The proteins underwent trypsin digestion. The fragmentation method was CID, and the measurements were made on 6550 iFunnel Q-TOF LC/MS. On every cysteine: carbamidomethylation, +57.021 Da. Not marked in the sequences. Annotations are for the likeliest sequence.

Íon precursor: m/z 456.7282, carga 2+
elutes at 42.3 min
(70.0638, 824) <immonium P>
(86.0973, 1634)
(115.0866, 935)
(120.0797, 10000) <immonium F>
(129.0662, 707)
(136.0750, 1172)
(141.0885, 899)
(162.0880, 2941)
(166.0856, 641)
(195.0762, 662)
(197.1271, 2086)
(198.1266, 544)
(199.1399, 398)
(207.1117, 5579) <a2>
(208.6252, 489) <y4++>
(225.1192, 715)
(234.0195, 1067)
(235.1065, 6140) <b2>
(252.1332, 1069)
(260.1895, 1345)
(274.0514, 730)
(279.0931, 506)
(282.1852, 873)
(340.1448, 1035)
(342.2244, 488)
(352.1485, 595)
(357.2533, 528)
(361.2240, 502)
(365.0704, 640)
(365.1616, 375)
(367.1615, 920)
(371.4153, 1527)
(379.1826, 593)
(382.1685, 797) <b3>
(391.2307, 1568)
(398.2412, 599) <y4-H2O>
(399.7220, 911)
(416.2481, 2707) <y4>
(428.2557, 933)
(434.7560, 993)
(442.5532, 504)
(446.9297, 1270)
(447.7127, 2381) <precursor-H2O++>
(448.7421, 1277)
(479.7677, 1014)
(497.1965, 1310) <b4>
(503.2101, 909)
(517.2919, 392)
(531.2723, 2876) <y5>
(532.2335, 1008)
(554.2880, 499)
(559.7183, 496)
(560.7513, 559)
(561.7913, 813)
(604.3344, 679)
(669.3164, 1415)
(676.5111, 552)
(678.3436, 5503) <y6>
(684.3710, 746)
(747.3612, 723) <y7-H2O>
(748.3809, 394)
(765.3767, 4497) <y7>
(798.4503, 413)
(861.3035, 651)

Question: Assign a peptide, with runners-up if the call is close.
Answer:
1. FSFDPTAK [good, 95%]

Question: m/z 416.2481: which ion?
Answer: The peak at m/z 416.2481 is assigned to y4, which represents the last 4 residues (PTAK), charge 1+.